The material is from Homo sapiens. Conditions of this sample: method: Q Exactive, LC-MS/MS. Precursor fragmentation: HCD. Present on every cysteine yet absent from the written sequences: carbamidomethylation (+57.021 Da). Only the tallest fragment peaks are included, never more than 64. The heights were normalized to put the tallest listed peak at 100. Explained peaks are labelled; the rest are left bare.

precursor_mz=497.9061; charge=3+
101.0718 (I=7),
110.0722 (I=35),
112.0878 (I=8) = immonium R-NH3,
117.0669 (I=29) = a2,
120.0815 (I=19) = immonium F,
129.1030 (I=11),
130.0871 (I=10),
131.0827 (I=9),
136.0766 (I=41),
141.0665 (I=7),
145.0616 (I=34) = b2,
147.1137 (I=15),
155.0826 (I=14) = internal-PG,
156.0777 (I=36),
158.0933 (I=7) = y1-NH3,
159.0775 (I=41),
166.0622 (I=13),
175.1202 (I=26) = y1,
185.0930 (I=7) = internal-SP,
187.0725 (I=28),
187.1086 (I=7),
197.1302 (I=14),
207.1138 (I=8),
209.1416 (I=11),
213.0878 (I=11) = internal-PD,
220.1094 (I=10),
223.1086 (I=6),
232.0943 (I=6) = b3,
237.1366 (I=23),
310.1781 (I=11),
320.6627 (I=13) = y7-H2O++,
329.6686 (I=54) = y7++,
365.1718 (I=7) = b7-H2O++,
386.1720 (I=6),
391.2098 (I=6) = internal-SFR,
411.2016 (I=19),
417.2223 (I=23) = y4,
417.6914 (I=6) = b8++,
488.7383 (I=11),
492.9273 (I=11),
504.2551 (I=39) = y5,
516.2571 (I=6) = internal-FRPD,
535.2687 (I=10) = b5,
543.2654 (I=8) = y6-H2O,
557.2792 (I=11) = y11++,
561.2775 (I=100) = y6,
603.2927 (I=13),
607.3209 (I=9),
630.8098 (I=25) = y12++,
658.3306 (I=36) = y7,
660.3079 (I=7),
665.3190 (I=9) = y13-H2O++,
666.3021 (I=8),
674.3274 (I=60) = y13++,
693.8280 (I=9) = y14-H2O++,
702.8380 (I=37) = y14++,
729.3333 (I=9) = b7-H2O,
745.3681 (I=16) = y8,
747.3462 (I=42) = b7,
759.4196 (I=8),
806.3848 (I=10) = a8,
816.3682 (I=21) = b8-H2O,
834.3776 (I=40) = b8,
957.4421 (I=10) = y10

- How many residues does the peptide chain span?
  It has 15 residues.

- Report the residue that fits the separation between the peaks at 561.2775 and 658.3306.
  For a gap of 97.0531, the match is proline (P), with residue mass 97.0528.

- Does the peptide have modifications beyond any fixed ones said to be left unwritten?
  Nope.

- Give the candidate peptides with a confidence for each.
  SGSFRPDSPGSGNAR, almost certain, 99%

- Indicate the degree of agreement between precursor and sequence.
  A theoretical m/z of 497.9027 puts the error at +6.9 ppm.